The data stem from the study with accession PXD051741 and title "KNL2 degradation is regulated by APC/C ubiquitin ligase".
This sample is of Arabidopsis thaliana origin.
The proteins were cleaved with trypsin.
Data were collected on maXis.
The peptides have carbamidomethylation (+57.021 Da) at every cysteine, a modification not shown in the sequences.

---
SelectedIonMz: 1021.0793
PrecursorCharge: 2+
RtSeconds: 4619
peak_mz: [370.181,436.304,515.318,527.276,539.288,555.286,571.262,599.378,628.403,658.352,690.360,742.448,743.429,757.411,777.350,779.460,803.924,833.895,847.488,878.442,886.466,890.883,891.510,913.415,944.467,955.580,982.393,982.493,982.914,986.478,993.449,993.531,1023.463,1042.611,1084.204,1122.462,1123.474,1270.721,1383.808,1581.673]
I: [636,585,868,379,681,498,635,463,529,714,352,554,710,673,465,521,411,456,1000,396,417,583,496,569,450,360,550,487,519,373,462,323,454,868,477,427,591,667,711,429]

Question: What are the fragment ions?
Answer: {"y(5)": 515.318, "y(6)": 628.403, "y(7)": 743.429, "y(9)": 955.580, "y(10)": 1042.611, "y(12)": 1270.721, "y(13)": 1383.808, "y(16)^2+": 847.488, "b(6)": 658.352, "b(8)": 886.466}

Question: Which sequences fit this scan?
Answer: IFSPNVLDISLVDLPGITK
Match probability: 99%
Close rivals: nothing close